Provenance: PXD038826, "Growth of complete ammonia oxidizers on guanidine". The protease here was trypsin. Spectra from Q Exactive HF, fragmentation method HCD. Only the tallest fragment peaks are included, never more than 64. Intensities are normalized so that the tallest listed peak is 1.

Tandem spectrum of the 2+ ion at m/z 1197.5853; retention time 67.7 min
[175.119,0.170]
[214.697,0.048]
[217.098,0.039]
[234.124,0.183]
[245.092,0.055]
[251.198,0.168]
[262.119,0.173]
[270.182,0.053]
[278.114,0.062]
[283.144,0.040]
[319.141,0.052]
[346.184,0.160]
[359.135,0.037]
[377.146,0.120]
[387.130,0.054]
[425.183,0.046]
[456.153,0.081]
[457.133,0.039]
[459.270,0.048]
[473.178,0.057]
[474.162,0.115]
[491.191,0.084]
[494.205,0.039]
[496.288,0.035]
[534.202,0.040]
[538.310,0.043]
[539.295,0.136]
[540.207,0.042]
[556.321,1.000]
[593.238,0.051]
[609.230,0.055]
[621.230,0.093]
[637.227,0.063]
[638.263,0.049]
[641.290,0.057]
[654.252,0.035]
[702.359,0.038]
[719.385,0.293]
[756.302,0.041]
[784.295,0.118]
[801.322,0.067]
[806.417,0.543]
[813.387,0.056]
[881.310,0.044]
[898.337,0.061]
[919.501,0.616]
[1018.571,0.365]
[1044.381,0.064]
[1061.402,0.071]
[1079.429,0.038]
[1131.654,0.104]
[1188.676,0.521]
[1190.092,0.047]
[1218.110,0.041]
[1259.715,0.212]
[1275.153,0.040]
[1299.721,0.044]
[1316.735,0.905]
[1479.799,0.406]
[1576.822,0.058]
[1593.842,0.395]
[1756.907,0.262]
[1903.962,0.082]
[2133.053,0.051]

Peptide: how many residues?
Residues: 22.

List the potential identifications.
NFGGDFYNYGAGLVLSYPLGNR, 0.99

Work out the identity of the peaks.
175.119 y1 | 234.124 a2 | 245.092 b2-NH3 | 262.119 b2 | 270.182 int. GLV | 278.114 int. YN | 319.141 b3 | 346.184 y3 | 359.135 b4-NH3 | 377.146 int. FGGD | 425.183 int. FYN | 459.270 y4 | 473.178 b5-H2O | 474.162 b5-NH3 | 491.191 b5 | 539.295 y5-NH3 | 540.207 int. DFYN | 556.321 y5 | 621.230 b6-NH3 | 638.263 b6 | 702.359 y6-NH3 | 719.385 y6 | 784.295 b7-NH3 | 801.322 b7 | 806.417 y7 | 898.337 b8-NH3 | 919.501 y8 | 1018.571 y9 | 1061.402 b9-NH3 | 1131.654 y10 | 1188.676 y11 | 1259.715 y12 | 1316.735 y13 | 1479.799 y14 | 1576.822 y15-NH3 | 1593.842 y15 | 1756.907 y16 | 1903.962 y17 | 2133.053 y20